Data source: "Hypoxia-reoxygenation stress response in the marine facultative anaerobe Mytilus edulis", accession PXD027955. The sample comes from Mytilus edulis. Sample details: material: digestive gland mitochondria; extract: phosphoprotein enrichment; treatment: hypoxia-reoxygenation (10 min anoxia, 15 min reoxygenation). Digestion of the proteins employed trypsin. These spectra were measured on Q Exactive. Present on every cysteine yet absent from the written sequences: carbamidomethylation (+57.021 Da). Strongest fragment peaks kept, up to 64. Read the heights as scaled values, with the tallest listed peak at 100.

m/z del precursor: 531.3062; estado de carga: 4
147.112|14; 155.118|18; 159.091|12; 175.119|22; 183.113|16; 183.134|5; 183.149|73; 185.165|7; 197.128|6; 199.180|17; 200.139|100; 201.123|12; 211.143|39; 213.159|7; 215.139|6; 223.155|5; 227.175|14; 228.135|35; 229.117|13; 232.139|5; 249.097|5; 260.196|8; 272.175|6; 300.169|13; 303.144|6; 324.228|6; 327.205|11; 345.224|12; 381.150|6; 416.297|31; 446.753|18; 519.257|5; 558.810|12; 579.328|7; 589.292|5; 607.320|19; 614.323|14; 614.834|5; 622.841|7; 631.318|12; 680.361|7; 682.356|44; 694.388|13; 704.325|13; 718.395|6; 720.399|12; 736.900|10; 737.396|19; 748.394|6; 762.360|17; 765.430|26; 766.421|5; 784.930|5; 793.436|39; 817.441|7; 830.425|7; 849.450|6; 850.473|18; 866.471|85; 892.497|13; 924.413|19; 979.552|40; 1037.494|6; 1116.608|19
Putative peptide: NIVPILLDQHITAYDKIR
Confidence: 99%
Mods: none | Elemental formula: C97H160N26O27 | Share of listed intensity explained: 65% | Bonds covered: 13 of 17 | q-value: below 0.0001 | Neutral mass: 2121.196 Da | Order not shown by the fragments: N1-I2, P4-I5, Y14-D15, K16-I17
Identified fragments: y(1) 175.12 | y(3) 416.30 | y(5) 694.39 | y(6) 765.43 | y(7) 866.47 | y(8) 979.55 | y(9) 1116.61 | y(9)++ 558.81 | y(10)++ 622.84 | y(11)++ 680.36 | y(12)++ 736.90 | y(13)++ 793.44 | b(2) 228.14 | b(3) 327.21 | y(6)-NH3 748.39 | y(7)-NH3 849.45 | y(10)-NH3++ 614.32 | y(13)-NH3++ 784.93 | a(2) 200.14 | internal PI-CO 183.15 | internal IV-CO 185.17 | internal VP 197.13 | internal IL-CO 199.18 | internal LD-CO 201.12 | internal PI 211.14 | internal IV 213.16 | internal IT 215.14 | internal IL 227.18 | internal LD 229.12 | internal PIL 324.23 | internal DQH 381.15